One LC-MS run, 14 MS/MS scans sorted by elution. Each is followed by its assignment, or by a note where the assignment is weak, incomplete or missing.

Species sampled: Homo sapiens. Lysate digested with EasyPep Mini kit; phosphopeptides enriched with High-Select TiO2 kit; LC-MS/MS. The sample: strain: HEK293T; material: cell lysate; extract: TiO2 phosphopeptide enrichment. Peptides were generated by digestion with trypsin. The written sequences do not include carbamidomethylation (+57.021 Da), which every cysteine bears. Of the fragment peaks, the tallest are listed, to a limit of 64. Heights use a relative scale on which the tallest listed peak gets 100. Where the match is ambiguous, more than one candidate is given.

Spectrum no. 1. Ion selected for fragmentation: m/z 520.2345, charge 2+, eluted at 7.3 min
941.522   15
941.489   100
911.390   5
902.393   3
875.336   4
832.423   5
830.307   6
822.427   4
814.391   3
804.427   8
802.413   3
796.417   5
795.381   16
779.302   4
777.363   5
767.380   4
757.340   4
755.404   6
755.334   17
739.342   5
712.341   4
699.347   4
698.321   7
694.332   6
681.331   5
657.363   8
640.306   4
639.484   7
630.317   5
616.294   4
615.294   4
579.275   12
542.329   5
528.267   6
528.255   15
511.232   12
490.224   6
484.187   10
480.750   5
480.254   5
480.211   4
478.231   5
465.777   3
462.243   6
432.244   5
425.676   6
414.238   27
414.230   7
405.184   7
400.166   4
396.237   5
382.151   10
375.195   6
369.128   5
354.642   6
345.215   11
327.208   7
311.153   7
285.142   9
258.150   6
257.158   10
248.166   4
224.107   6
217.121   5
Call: HFDKS(+79.97)PTK - 85%; else HFDKSPT(+79.97)K - 10%
The fragments leave the site open.
Modifications: phosphorylation on S5 | Elemental formula: C43H67N12O16P | Error: +0.9 ppm | Share of listed intensity explained: 30% | Bonds covered: 5 of 7 | Organism: Homo sapiens | Measured neutral mass: 1038.454 Da | Residues the ladder does not order: P6-K8
Fragment annotation, taking the likeliest candidate: y3 = 345.22; y5 = 640.31; y6 = 755.33; y7 = 902.39; b3 = 400.17; b4 = 528.26; y3-H2O = 327.21; y4-H3PO4 = 414.24; y5-H3PO4 = 542.33; y6-H3PO4 = 657.36; y7-H3PO4 = 804.43; b3-H2O = 382.15; b6-H3PO4 = 694.33; b7-H3PO4 = 795.38; b7-H2O = 875.34; precursor-H2O 2+ = 511.23

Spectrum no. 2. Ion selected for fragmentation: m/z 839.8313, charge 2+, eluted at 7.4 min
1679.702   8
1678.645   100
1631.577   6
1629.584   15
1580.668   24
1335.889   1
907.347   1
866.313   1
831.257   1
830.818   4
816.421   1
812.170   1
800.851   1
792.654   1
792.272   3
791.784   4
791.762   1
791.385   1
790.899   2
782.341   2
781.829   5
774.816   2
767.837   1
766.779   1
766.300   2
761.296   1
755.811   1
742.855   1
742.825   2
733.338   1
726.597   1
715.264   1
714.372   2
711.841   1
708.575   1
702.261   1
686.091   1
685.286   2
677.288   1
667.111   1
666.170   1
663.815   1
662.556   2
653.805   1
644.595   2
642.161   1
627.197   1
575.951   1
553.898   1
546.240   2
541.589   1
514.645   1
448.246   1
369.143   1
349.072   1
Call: ASS(+79.97)HSSQTQGGGS(+79.97)VTK - 25%; else AS(+79.97)SHSSQTQGGGS(+79.97)VTK - 20%; else ASS(+79.97)HSSQTQGGGSVT(+79.97)K - 15%; else AS(+79.97)SHSSQTQGGGSVT(+79.97)K - 10%
The fragments leave the site open.
Measured neutral mass: 1677.648 Da
Fragment annotation, taking the likeliest candidate: y7 = 685.29; y13 2+ = 677.29; b8 = 866.31; b15 2+ = 766.78; y9-H3PO4 = 816.42; precursor-H2O 2+ = 830.82; precursor = 1678.65

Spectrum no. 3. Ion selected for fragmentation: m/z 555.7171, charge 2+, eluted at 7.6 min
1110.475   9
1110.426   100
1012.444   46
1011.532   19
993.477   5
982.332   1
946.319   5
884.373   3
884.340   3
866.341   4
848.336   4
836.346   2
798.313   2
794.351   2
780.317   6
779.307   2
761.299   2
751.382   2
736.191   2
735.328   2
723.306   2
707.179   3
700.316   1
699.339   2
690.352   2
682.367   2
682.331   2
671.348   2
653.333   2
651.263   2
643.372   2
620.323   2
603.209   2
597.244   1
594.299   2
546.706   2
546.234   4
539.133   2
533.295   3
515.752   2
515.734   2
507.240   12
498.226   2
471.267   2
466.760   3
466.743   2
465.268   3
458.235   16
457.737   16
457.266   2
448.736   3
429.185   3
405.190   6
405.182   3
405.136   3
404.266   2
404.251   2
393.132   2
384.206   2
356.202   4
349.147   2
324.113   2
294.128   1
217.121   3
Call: RS(+79.97)S(+79.97)SEGLSK - 85%
Modifications: phosphorylation on S2 and phosphorylation on S3 | Elemental formula: C37H69N13O22P2 | Error: +3.7 ppm | Share of listed intensity explained: 35% | Bonds covered: 3 of 8 | Organism: Homo sapiens | Measured neutral mass: 1109.420 Da | Residues the ladder does not order: R1-S3, G6-K9
Fragment annotation: y4 = 404.25; y5 = 533.30; y6 = 620.32; b5 = 707.18; y2-NH3 = 217.12; b3-H3PO4 = 393.13; b7-H3PO4 = 779.31; b8-H3PO4 = 866.34; b8-H2O = 946.32; precursor-H2O 2+ = 546.71; precursor = 1110.43

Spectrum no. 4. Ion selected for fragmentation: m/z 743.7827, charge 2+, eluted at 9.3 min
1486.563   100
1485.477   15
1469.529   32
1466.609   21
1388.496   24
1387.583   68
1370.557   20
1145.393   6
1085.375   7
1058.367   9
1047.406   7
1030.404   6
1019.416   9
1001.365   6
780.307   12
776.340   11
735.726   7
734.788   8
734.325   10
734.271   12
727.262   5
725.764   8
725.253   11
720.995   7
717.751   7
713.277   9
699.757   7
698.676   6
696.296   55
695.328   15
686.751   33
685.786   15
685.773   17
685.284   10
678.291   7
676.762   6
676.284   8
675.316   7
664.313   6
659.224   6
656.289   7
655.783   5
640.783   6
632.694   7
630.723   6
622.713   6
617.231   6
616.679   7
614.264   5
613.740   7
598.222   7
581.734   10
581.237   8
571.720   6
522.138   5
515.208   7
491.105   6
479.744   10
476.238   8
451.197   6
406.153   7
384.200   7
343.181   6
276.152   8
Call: AGVNSDS(+79.97)PNNCSGK - 85%
Modifications: phosphorylation on S7 | Elemental formula: C53H88N19O27PS | Error: -3.2 ppm | Share of listed intensity explained: 21% | Bonds covered: 4 of 13 | Organism: Homo sapiens | Measured neutral mass: 1485.551 Da | Residues the ladder does not order: A1-N4, D6-S7, P8-N10, C11-K14
Fragment annotation: y4 = 451.20; y7 = 776.34; y9 = 1058.37; y10 = 1145.39; y10-H3PO4 = 1047.41; y11-H3PO4 2+ = 581.24; y13-NH3 2+ = 699.76; precursor-H2O 2+ = 734.79; precursor = 1486.56; y11-H3PO4 2+ isotope = 581.73

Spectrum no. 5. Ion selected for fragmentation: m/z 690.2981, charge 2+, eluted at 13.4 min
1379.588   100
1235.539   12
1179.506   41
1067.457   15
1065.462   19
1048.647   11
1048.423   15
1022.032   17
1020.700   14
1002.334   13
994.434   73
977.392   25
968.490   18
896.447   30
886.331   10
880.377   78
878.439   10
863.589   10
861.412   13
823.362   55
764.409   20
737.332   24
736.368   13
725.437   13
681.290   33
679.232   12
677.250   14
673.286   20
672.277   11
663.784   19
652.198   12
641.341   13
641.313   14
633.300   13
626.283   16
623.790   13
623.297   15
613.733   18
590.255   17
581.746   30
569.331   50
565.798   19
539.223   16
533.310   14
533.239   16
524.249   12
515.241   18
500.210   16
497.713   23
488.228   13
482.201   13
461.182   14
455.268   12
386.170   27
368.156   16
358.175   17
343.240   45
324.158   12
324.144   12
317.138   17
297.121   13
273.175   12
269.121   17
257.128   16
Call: EANANGSS(+79.97)PEPVK - 85%; else EANANGS(+79.97)SPEPVK - 10%
The fragments leave the site open.
Modifications: phosphorylation on S8 | Elemental formula: C53H87N16O25P | Error: +3.7 ppm | Share of listed intensity explained: 58% | Bonds covered: 7 of 12 | Organism: Homo sapiens | Measured neutral mass: 1378.582 Da | Residues the ladder does not order: E1-A2, S7-S8, P9-E10, P11-K13
Fragment annotation, taking the likeliest candidate: y3 = 343.24; y5 = 569.33; y7 = 823.36; y8 = 880.38; y9 = 994.43; y9 2+ = 497.71; y10 = 1065.46; y10 2+ = 533.24; y11 = 1179.51; y11 2+ = 590.26; b4 = 386.17; b5 = 500.21; y9-H3PO4 = 896.45; y9-NH3 = 977.39; y10-NH3 = 1048.42; y11-NH3 2+ = 581.75; b3-H2O = 297.12; b4-H2O = 368.16; b5-H2O = 482.20; b6-H2O = 539.22; a4 = 358.18; precursor-H3PO4 2+ = 641.31; precursor-H2O 2+ = 681.29; precursor = 1379.59; int(PEP) = 324.16

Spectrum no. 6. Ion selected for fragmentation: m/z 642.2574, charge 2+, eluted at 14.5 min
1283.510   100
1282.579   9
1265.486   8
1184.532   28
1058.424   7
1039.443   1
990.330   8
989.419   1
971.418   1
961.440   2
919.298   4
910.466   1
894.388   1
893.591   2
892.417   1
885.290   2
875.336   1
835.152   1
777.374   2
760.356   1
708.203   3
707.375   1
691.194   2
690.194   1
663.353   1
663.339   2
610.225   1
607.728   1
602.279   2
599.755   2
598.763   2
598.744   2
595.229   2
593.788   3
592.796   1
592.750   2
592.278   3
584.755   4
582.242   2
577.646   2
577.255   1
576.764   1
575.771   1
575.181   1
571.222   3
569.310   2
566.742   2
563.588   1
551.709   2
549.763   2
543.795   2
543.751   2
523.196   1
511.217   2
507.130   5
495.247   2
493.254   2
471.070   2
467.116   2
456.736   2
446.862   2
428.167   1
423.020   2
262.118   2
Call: SHS(+79.97)DNSPNAFK - 75%; else S(+79.97)HSDNSPNAFK - 15%
The fragments leave the site open.
Organism: Homo sapiens | Measured neutral mass: 1282.500 Da
Fragment annotation, taking the likeliest candidate: y6 = 663.34; y7 = 777.37; y8 = 892.42; y10 2+ = 598.74; b4 = 507.13; b6 = 708.20; b8 = 919.30; b9 = 990.33; y7-NH3 = 760.36; y9-H3PO4 = 961.44; y10-H3PO4 2+ = 549.76; b5-H3PO4 = 523.20; b6-H3PO4 = 610.23; b6-H2O = 690.19; b10-H3PO4 = 1039.44; precursor = 1283.51

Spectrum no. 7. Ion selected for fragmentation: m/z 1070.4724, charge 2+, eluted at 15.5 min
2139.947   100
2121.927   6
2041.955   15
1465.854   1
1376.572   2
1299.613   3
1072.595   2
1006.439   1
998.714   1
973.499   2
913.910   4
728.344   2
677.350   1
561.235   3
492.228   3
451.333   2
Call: KS(+79.97)PVGKSPPSTGSTYGS(+79.97)SQK - 10%; else KS(+79.97)PVGKSPPSTGSTYGSS(+79.97)QK - 10%; else KS(+79.97)PVGKSPPSTGS(+79.97)TYGSSQK - 5%; else KS(+79.97)PVGKSPPS(+79.97)TGSTYGSSQK - 5%
The fragments leave the site open.
Measured neutral mass: 2138.930 Da
Fragment annotation, taking the likeliest candidate: y13 = 1376.57; y19 2+ = 1006.44; b4 = 492.23; b6 = 677.35; y18-H2O 2+ = 913.91; precursor = 2139.95

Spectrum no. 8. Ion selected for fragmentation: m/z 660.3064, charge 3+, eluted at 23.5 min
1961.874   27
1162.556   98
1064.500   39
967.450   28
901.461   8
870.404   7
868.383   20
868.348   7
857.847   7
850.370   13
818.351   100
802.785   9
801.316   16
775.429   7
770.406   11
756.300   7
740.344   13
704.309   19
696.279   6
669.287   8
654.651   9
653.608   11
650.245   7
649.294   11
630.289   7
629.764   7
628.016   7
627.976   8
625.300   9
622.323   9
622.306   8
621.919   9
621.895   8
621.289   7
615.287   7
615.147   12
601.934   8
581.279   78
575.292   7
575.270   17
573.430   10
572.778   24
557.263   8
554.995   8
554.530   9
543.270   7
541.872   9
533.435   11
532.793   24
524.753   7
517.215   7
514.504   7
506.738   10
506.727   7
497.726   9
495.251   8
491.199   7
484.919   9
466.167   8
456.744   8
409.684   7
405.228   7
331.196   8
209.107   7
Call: KDTETENPPVENT(+79.97)LSPK - 60%; else KDTETENPPVENTLS(+79.97)PK - 40%
The fragments leave the site open.
Organism: Homo sapiens | Measured neutral mass: 1977.897 Da
Fragment annotation, taking the likeliest candidate: y3 = 331.20; y5 = 625.30; y7 = 868.38; y8 = 967.45; y9 = 1064.50; y10 2+ = 581.28; b5 = 575.27; b6 = 704.31; b7 = 818.35; b7 2+ = 409.68; b9 2+ = 506.74; y7-H3PO4 = 770.41; y7-H2O = 850.37; y10-NH3 2+ = 572.78; b5-H2O = 557.26; b7-NH3 = 801.32; b9-H2O 2+ = 497.73; b12-NH3 2+ = 669.29

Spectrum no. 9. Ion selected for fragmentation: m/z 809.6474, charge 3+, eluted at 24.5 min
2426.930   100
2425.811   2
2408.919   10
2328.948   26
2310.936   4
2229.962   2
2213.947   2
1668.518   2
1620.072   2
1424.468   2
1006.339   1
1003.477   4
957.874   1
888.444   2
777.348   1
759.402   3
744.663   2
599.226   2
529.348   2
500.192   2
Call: RKTSS(+79.97)DDES(+79.97)EEDEDDLLQR - 30%; else RKTS(+79.97)SDDES(+79.97)EEDEDDLLQR - 30%; else RKT(+79.97)SSDDES(+79.97)EEDEDDLLQR - 20%
The fragments leave the site open.
Measured neutral mass: 2425.920 Da
Fragment annotation, taking the likeliest candidate: y4 = 529.35; y6 = 759.40; y7 = 888.44; y8 = 1003.48; b8 2+ = 500.19; b11 = 1424.47; b13 = 1668.52; b16 2+ = 1006.34; b10-H3PO4 2+ = 599.23; precursor = 2426.93

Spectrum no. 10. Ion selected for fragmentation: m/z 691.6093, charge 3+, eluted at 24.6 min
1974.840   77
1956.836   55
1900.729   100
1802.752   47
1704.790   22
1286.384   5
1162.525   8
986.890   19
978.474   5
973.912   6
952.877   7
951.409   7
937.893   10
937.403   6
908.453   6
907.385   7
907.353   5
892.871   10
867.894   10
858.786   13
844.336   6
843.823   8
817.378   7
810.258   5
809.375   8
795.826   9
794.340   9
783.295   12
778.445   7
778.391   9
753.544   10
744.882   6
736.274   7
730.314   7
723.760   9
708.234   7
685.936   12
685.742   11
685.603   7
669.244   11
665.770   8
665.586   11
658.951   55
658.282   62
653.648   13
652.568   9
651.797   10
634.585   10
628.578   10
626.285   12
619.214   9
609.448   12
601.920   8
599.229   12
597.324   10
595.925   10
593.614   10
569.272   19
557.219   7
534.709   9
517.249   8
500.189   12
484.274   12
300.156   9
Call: TASETRS(+79.97)EGS(+79.97)EYEEIPK - 45%; else TASET(+79.97)RSEGS(+79.97)EYEEIPK - 30%; else TAS(+79.97)ETRSEGS(+79.97)EYEEIPK - 15%; else T(+79.97)ASETRSEGS(+79.97)EYEEIPK - 5%
The fragments leave the site open.
Organism: Homo sapiens | Measured neutral mass: 2071.806 Da
Fragment annotation, taking the likeliest candidate: y6 = 778.39; y14 2+ = 907.35; y15 = 1900.73; b9 2+ = 500.19; b14 2+ = 858.79; y5-H2O = 597.32; y9-H3PO4 2+ = 517.25; y9-H2O 2+ = 557.22; y10-H3PO4 = 1162.53; y12-H2O 2+ = 783.30; y15-H3PO4 = 1802.75; y16-H3PO4 2+ = 937.40; b10-H3PO4 2+ = 534.71; b11-H3PO4 2+ = 599.23; precursor-H3PO4 3+ = 658.95; precursor-H2O 3+ = 685.60; precursor-NH3 3+ = 685.94

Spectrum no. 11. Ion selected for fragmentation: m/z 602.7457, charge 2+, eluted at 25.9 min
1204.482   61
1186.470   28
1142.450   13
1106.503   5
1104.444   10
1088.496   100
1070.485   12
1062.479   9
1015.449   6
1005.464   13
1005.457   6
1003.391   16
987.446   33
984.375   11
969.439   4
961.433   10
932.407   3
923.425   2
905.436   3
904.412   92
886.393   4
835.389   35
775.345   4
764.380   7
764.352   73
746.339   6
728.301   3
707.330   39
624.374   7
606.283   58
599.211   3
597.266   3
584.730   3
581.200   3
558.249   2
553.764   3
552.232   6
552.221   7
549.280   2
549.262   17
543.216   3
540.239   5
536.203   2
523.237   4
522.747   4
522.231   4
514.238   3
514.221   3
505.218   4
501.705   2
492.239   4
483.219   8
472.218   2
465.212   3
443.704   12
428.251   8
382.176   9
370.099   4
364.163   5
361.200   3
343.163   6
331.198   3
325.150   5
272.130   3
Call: TTS(+79.97)AGTGGMWR - 98%
Modifications: phosphorylation on S3 | Elemental formula: C46H74N15O19PS | Error: +2.1 ppm | Share of listed intensity explained: 52% | Bonds covered: 8 of 10 | Organism: Homo sapiens | Measured neutral mass: 1203.477 Da | Residues the ladder does not order: T2-S3, W10-R11
Fragment annotation: y2 = 361.20; y3 = 492.24; y4 = 549.26; y5 = 606.28; y6 = 707.33; y7 = 764.35; y8 = 835.39; y10 2+ = 552.22; b3 = 370.10; b6 = 599.21; y7-H2O = 746.34; y9-H3PO4 = 904.41; y9-H2O = 984.38; y10-H3PO4 = 1005.46; y10-H2O 2+ = 543.22; b4-H3PO4 = 343.16; b6-H2O = 581.20; b7-H3PO4 = 558.25; precursor = 1204.48

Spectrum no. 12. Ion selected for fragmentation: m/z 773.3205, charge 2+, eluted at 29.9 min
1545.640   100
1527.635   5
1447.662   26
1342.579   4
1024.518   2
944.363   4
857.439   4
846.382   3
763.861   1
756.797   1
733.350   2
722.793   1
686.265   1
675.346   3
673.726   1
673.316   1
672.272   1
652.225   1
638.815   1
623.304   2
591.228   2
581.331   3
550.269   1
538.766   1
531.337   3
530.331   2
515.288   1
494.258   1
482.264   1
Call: TRS(+79.97)PS(+79.97)PDDILER - 80%; else T(+79.97)RSPS(+79.97)PDDILER - 5%
The fragments leave the site open.
Organism: Homo sapiens | Measured neutral mass: 1544.626 Da
Fragment annotation, taking the likeliest candidate: y4 = 530.33; y7 = 857.44; y11 2+ = 722.79; b11 2+ = 686.27; b5-H3PO4 = 591.23; precursor = 1545.64

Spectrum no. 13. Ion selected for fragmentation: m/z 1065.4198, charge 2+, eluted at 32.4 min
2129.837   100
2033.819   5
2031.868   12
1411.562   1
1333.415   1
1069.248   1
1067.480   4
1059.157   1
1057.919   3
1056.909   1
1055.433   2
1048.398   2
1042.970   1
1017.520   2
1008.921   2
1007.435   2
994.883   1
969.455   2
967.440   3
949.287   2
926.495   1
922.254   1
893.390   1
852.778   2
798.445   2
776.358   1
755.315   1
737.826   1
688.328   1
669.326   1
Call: AASIENVLQDS(+79.97)S(+79.97)PEHCGR - 60%
Measured neutral mass: 2128.825 Da
Fragment annotation: y6 = 755.32; b8 = 798.45; b9 = 926.50; precursor-NH3 2+ = 1056.91; precursor = 2129.84

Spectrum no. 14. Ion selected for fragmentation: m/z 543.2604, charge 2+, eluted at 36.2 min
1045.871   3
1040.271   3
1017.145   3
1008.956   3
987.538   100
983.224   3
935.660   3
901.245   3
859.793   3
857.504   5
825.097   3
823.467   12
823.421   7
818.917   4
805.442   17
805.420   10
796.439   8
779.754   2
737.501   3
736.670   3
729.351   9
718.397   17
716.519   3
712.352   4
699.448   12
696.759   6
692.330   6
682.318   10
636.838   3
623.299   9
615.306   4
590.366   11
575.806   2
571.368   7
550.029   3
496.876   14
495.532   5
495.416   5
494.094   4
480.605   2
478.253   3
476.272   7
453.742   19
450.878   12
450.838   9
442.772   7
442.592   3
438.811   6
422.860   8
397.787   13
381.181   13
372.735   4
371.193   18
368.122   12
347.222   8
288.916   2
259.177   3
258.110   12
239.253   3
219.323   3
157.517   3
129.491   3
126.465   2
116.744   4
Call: S(+79.97)LSELESLK - 90%
Modifications: phosphorylation on S1 | Elemental formula: C43H77N10O20P | Error: +0.9 ppm | Share of listed intensity explained: 10% | Bonds covered: 4 of 8 | Organism: Homo sapiens | Measured neutral mass: 1084.506 Da | Residues the ladder does not order: S1-L2, E4-L5, S7-K9
Fragment annotation: y3 = 347.22; y4 = 476.27; y6 = 718.40; y7 = 805.42; b3 = 368.12